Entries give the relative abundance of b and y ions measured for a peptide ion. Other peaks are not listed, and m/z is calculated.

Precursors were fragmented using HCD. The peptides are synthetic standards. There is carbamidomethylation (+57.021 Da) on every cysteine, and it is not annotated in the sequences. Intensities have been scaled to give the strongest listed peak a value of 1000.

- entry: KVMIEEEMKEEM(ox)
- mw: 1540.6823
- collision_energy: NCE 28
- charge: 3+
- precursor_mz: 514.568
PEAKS
166.053, Intensität 1000 (y1)
228.171, Intensität 81 (b2)
295.096, Intensität 40 (y2)
342.141, Intensität 81 (y5++)
359.211, Intensität 212 (b3)
365.694, Intensität 30 (b6++)
424.138, Intensität 30 (y3)
472.295, Intensität 525 (b4)
552.233, Intensität 384 (y4)
601.338, Intensität 414 (b5)
683.274, Intensität 545 (y5)
688.825, Intensität 152 (b11++)
730.380, Intensität 283 (b6)
812.316, Intensität 263 (y6)
859.423, Intensität 162 (b7)
941.359, Intensität 121 (y7)
990.463, Intensität 40 (b8)

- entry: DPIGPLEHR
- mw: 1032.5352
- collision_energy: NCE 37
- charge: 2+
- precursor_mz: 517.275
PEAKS
175.119, Intensität 140 (y1)
213.087, Intensität 280 (b2)
312.178, Intensität 220 (y2)
326.182, Intensität 80 (y5++)
354.693, Intensität 70 (y6++)
383.193, Intensität 50 (b4)
441.220, Intensität 60 (y3)
459.761, Intensität 30 (y8++)
554.305, Intensität 60 (y4)
651.357, Intensität 320 (y5)
708.379, Intensität 1000 (y6)
821.463, Intensität 230 (y7)

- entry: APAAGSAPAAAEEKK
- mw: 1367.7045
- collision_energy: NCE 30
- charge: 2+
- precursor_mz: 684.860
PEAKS
147.113, Intensität 121 (y1)
169.097, Intensität 552 (b2)
240.134, Intensität 793 (b3)
311.171, Intensität 276 (b4)
455.225, Intensität 103 (b6)
526.262, Intensität 241 (b7)
649.341, Intensität 862 (y14++)
843.457, Intensität 1000 (y8)
914.494, Intensität 328 (y9)
1001.526, Intensität 224 (y10)
1058.548, Intensität 707 (y11)
1094.511, Intensität 121 (b13)
1129.585, Intensität 500 (y12)
1200.622, Intensität 414 (y13)

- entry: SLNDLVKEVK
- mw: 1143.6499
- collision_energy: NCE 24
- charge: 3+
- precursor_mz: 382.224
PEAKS
147.113, Intensität 100 (y1)
201.123, Intensität 150 (b2)
246.181, Intensität 200 (y2)
315.166, Intensität 20 (b3)
358.239, Intensität 60 (y6++)
375.224, Intensität 50 (y3)
415.753, Intensität 90 (y7++)
430.193, Intensität 20 (b4)
472.774, Intensität 1000 (y8++)
503.319, Intensität 120 (y4)
529.316, Intensität 240 (y9++)
602.387, Intensität 150 (y5)
715.471, Intensität 110 (y6)
830.498, Intensität 70 (y7)
944.541, Intensität 10 (y8)

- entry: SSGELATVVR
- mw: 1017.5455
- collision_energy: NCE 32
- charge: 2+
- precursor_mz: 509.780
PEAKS
175.071, Intensität 210 (b2)
175.119, Intensität 330 (y1)
232.093, Intensität 60 (b3)
274.187, Intensität 70 (y2)
361.135, Intensität 160 (b4)
373.256, Intensität 100 (y3)
474.219, Intensität 40 (b5)
474.303, Intensität 440 (y4)
545.341, Intensität 1000 (y5)
658.425, Intensität 840 (y6)
787.467, Intensität 160 (y7)
844.489, Intensität 690 (y8)
931.521, Intensität 30 (y9)

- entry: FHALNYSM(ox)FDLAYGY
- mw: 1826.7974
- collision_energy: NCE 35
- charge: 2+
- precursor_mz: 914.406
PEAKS
182.081, Intensität 860 (y1)
239.103, Intensität 1000 (y2)
285.135, Intensität 760 (b2)
356.172, Intensität 730 (b3)
402.166, Intensität 400 (y3)
417.201, Intensität 40 (b7++)
469.256, Intensität 310 (b4)
473.203, Intensität 100 (y4)
490.718, Intensität 80 (b8++)
564.253, Intensität 40 (b9++)
583.299, Intensität 420 (b5)
621.766, Intensität 330 (b10++)
678.308, Intensität 60 (b11++)
746.362, Intensität 670 (b6)
833.394, Intensität 270 (b7)
980.429, Intensität 320 (b8)
1127.498, Intensität 100 (b9)
1242.525, Intensität 700 (b10)
1355.609, Intensität 160 (b11)
1426.646, Intensität 250 (b12)

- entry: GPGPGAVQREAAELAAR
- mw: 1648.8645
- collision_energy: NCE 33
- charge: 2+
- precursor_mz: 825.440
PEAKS
155.081, Intensität 160 (b2)
175.119, Intensität 1000 (y1)
212.103, Intensität 200 (b3)
246.156, Intensität 90 (y2)
317.193, Intensität 110 (y3)
366.177, Intensität 120 (b5)
430.277, Intensität 460 (y4)
546.283, Intensität 80 (b12++)
559.320, Intensität 80 (y5)
607.336, Intensität 90 (y11++)
610.805, Intensität 220 (b13++)
667.347, Intensität 220 (b14++)
701.394, Intensität 300 (y7)
702.865, Intensität 210 (b15++)
719.892, Intensität 240 (y14++)
748.402, Intensität 210 (y15++)
796.929, Intensität 80 (y16++)
820.442, Intensität 70 (b9)
830.437, Intensität 190 (y8)
949.485, Intensität 80 (b10)
1091.559, Intensität 80 (b12)
1220.602, Intensität 380 (b13)
1404.723, Intensität 140 (b15)
1475.760, Intensität 290 (b16)

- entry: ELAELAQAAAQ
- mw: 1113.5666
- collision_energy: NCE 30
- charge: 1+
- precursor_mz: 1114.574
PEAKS
218.114, Intensität 250 (y2)
243.134, Intensität 230 (b2)
314.171, Intensität 1000 (b3)
443.214, Intensität 450 (b4)
556.298, Intensität 370 (b5)
627.335, Intensität 390 (b6)
755.393, Intensität 260 (b7)
826.430, Intensität 400 (b8)

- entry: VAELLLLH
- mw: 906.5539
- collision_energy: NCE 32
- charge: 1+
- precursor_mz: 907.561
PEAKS
156.077, Intensität 760 (y1)
171.113, Intensität 140 (b2)
269.161, Intensität 780 (y2)
300.155, Intensität 470 (b3)
382.245, Intensität 240 (y3)
413.239, Intensität 770 (b4)
495.329, Intensität 210 (y4)
526.324, Intensität 1000 (b5)
639.408, Intensität 590 (b6)
752.492, Intensität 220 (b7)

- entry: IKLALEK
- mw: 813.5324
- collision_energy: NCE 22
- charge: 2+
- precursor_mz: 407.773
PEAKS
147.113, Intensität 50 (y1)
242.186, Intensität 140 (b2)
276.155, Intensität 30 (y2)
351.231, Intensität 210 (y6++)
355.270, Intensität 30 (b3)
389.239, Intensität 40 (y3)
426.307, Intensität 10 (b4)
460.277, Intensität 130 (y4)
539.392, Intensität 10 (b5)
573.361, Intensität 1000 (y5)
668.434, Intensität 40 (b6)
701.456, Intensität 310 (y6)

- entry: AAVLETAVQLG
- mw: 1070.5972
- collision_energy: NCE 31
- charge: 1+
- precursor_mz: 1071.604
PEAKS
242.150, Intensität 818 (b3)
317.182, Intensität 169 (y3)
355.234, Intensität 351 (b4)
484.277, Intensität 416 (b5)
585.324, Intensität 610 (b6)
656.361, Intensität 1000 (b7)
755.430, Intensität 520 (b8)
883.488, Intensität 156 (b9)
996.572, Intensität 104 (b10)

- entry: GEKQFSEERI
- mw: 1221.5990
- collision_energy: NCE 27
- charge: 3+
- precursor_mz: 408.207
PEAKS
132.102, Intensität 230 (y1)
187.071, Intensität 150 (b2)
288.203, Intensität 140 (y2)
315.166, Intensität 70 (b3)
317.164, Intensität 50 (y5++)
339.166, Intensität 30 (b6++)
390.698, Intensität 10 (y6++)
417.246, Intensität 700 (y3)
443.225, Intensität 280 (b4)
518.775, Intensität 300 (y8++)
546.288, Intensität 1000 (y4)
590.293, Intensität 120 (b5)
633.320, Intensität 680 (y5)
677.325, Intensität 20 (b6)
780.389, Intensität 170 (y6)
908.447, Intensität 90 (y7)

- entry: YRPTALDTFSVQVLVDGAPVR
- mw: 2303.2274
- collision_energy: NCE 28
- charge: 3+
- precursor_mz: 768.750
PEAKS
175.119, Intensität 146 (y1)
320.172, Intensität 104 (b2)
371.240, Intensität 292 (y3)
442.277, Intensität 83 (y4)
459.738, Intensität 146 (b8++)
499.299, Intensität 646 (y5)
527.306, Intensität 62 (y10++)
533.272, Intensität 83 (b9++)
576.788, Intensität 104 (b10++)
589.309, Intensität 83 (b5)
614.326, Intensität 771 (y6)
626.322, Intensität 104 (b11++)
690.351, Intensität 354 (b12++)
702.393, Intensität 104 (b6)
713.394, Intensität 1000 (y7)
739.886, Intensität 312 (b13++)
744.414, Intensität 62 (y14++)
796.428, Intensität 83 (b14++)
817.420, Intensität 229 (b7)
826.478, Intensität 938 (y8)
893.989, Intensität 83 (y17++)
903.475, Intensität 62 (b16++)
918.468, Intensität 229 (b8)
925.547, Intensität 562 (y9)
931.986, Intensität 83 (b17++)
1053.605, Intensität 479 (y10)
1065.536, Intensität 250 (b9)
1152.568, Intensität 229 (b10)
1239.706, Intensität 83 (y12)
1251.637, Intensität 271 (b11)
1379.695, Intensität 146 (b12)
1478.764, Intensität 83 (b13)